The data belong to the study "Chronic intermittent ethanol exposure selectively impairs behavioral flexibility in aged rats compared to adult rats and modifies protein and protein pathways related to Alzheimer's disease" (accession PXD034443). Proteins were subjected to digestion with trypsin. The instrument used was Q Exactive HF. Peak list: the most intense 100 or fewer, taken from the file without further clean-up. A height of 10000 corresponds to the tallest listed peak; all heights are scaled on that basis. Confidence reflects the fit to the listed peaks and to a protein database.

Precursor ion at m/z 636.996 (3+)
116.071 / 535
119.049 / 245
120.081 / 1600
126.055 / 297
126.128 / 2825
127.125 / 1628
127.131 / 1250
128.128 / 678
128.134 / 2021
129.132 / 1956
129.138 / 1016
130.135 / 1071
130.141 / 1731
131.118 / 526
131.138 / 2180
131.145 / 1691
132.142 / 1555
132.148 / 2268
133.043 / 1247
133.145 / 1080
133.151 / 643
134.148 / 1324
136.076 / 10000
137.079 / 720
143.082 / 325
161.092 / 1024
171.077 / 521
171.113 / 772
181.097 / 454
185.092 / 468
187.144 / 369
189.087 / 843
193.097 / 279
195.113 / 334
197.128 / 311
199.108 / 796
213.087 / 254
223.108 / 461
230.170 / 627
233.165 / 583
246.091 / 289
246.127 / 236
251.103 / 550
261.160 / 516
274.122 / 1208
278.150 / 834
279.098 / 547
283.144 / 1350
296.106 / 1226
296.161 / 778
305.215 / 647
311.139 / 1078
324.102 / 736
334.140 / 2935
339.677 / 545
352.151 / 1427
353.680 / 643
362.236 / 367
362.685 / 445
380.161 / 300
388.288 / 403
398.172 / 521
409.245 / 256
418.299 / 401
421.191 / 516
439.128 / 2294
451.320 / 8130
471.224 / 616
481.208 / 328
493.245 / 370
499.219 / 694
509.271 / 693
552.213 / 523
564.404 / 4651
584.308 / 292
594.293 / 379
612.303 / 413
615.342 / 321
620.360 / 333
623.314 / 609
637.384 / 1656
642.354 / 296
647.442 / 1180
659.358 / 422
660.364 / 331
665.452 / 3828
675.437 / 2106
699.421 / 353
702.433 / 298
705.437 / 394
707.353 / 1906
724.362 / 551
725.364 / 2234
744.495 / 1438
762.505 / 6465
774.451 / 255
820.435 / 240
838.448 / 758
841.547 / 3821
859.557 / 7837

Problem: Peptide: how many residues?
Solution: A total of 13 residues.

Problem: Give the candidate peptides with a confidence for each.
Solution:
1. TSYFLC(+57.02)YDPPTIK(+304.21) - confident

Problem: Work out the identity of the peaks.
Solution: {"451.320": "y1+", "564.404": "y2+", "665.452": "y3+", "762.505": "y4+", "859.557": "y5+", "189.087": "b2+", "352.151": "b3+", "499.219": "b4+", "612.303": "b5+", "647.442": "y3-H2O+", "744.495": "y4-H2O+", "841.547": "y5-H2O+", "171.077": "b2-H2O+", "334.140": "b3-H2O+", "481.208": "b4-H2O+", "594.293": "b5-H2O+", "161.092": "a2+", "471.224": "a4+", "584.308": "a5+", "171.113": "PT-CO internal", "181.097": "PT-H2O internal", "185.092": "DP-CO internal", "195.113": "PP internal", "199.108": "PT internal", "213.087": "DP internal", "223.108": "SY-CO internal", "233.165": "FL-CO internal", "246.127": "LC(+57.02)-CO internal", "251.103": "SY internal", "261.160": "FL internal", "274.122": "LC(+57.02) internal", "278.150": "PPT-H2O internal", "279.098": "YD internal", "283.144": "YF-CO internal", "296.106": "C(+57.02)Y-CO internal", "296.161": "PPT internal", "311.139": "YF internal", "324.102": "C(+57.02)Y internal", "380.161": "SYF-H2O internal", "398.172": "SYF internal", "409.245": "PPTI internal", "421.191": "FLC(+57.02) internal", "439.128": "C(+57.02)YD internal", "552.213": "LC(+57.02)YD internal", "120.081": "imm. F", "133.043": "imm. C(cam)", "136.076": "imm. Y", "305.215": "intact tag", "126.128": "reporter", "127.125": "reporter", "127.131": "reporter", "128.128": "reporter", "128.134": "reporter", "129.132": "reporter", "129.138": "reporter", "130.135": "reporter", "130.141": "reporter", "131.138": "reporter", "131.145": "reporter", "132.142": "reporter", "132.148": "reporter", "133.145": "reporter", "133.151": "reporter", "134.148": "reporter", "137.079": "imm. Y iso1"}

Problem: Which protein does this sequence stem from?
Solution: RCG40012, isoform CRA_a (Pgm2l1, A6I6M0), residues 488 to 500; it is shared, with other genes numbering 1.

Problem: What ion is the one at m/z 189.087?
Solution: The peak at m/z 189.087 is the ion b2+, which here means the first 2 residues (TS), charge 1+.

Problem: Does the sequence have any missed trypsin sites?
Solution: No.